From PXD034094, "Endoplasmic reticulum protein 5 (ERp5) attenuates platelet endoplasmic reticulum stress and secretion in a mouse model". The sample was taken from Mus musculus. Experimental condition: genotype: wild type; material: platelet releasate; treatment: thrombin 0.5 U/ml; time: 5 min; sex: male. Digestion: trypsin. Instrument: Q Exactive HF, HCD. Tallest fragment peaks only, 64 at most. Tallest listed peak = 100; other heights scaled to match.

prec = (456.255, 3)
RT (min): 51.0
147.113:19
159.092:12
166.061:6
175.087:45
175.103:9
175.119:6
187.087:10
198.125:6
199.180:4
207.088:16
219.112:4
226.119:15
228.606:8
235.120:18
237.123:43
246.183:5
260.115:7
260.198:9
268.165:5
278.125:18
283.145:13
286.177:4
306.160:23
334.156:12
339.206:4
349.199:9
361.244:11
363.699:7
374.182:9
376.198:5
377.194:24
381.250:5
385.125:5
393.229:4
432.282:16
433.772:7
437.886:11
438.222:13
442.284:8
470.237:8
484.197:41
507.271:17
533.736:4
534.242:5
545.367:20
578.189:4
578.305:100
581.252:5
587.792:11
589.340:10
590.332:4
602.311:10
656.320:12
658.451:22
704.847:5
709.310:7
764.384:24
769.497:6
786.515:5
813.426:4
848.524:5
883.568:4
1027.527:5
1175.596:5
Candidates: {"H[Oxidation]C[Carbamidomethyl]AVPQLIATLK": "70%"}
Precursor neutral mass: 1365.743 Da
Annotation:
mz,ion
484.197,b4
658.451,y6
545.367,y5
147.113,y1
432.282,y4
361.244,y3
602.311,b11-NH3++
260.198,y2
442.284,y8++
709.310,b6
433.772,y8-NH3++
581.252,b5
268.165,int. AVP
385.125,b3
786.515,y7
286.177,int. IAT
883.568,y8
339.206,int. PQL